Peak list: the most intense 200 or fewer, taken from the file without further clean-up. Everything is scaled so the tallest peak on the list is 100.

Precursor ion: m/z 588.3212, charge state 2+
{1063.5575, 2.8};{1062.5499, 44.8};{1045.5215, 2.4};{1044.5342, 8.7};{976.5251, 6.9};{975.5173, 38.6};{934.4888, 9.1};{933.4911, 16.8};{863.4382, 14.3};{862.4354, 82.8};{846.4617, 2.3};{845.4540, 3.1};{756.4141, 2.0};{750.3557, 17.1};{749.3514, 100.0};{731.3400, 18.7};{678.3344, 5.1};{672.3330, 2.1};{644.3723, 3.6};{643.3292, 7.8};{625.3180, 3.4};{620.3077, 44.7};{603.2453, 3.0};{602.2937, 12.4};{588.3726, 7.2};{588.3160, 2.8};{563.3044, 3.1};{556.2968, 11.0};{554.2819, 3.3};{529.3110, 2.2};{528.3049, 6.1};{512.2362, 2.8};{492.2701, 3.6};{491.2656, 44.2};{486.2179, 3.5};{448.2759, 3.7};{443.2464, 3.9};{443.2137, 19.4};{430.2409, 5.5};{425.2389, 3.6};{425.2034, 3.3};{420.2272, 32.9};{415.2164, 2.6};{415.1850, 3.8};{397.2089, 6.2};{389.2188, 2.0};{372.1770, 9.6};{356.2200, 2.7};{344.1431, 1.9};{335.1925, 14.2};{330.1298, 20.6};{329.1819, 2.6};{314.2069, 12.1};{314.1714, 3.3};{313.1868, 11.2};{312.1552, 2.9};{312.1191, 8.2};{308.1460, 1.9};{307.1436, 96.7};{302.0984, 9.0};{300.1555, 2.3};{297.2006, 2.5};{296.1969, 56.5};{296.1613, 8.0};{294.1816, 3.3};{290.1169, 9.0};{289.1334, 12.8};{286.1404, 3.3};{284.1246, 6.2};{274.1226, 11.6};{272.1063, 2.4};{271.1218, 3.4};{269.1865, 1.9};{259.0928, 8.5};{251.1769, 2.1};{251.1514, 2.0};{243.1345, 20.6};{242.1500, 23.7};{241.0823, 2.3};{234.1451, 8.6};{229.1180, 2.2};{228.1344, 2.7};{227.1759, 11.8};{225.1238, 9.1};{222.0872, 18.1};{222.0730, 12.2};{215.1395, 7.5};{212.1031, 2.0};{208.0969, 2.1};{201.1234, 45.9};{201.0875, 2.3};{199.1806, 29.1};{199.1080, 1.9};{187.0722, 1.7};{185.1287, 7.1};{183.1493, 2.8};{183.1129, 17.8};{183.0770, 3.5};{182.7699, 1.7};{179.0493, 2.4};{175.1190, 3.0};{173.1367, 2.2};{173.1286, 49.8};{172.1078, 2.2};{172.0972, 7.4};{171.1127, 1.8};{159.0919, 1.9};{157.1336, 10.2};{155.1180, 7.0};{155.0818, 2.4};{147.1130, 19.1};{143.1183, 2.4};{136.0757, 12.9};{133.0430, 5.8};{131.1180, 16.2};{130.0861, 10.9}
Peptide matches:
1. LSLLEEALC(cam)K 99%
Modifications: carbamidomethylation on C9
Molecular formula: C51H90N12O17S
Intensity explained: 75%
Cleavages seen: 9 of 9
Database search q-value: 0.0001
Source protein: 3-hydroxyisobutyryl-CoA hydrolase (KK1_013431, A0A151TJ75)
Protein positions: 167-176
Species: Cajanus cajan
Labelled peaks: 147.1130 is y1; 307.1436 is y2; 420.2272 is y3; 491.2656 is y4; 620.3077 is y5; 749.3514 is y6; 862.4354 is y7; 975.5173 is y8; 1062.5499 is y9; 201.1234 is b2; 314.2069 is b3; 756.4141 is b7; 130.0861 is y1-NH3; 289.1334 is y2-H2O; 290.1169 is y2-NH3; 602.2937 is y5-H2O; 731.3400 is y6-H2O; 1044.5342 is y9-H2O; 1045.5215 is y9-NH3; 183.1129 is b2-H2O; 296.1969 is b3-H2O; 173.1286 is a2; 157.1336 is internal-AL-CO; 183.0770 is internal-EA-H2O; 185.1287 is internal-AL; 199.1806 is internal-LL-CO; 201.0875 is internal-EA; 215.1395 is internal-LE-CO; 225.1238 is internal-LE-H2O; 227.1759 is internal-LL; 241.0823 is internal-EE-H2O; 243.1345 is internal-LE; 259.0928 is internal-EE; 274.1226 is internal-LC(cam); 296.1613 is internal-EAL-H2O; 312.1191 is internal-EEA-H2O; 314.1714 is internal-EAL; 330.1298 is internal-EEA; 356.2200 is internal-LLE; 372.1770 is internal-LEE; 443.2137 is internal-LEEA; 133.0430 is immonium C(cam); 297.2006 is b3-H2O 13C; 308.1460 is y2 13C; 492.2701 is y4 13C; 750.3557 is y6 13C; 863.4382 is y7 13C; 976.5251 is y8 13C; 1063.5575 is y9 13C

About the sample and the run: The sample material stems from Cajanus cajan. Sample details: material: leaf. Proteolysis: trypsin. Acquisition instrument: Q Exactive HF.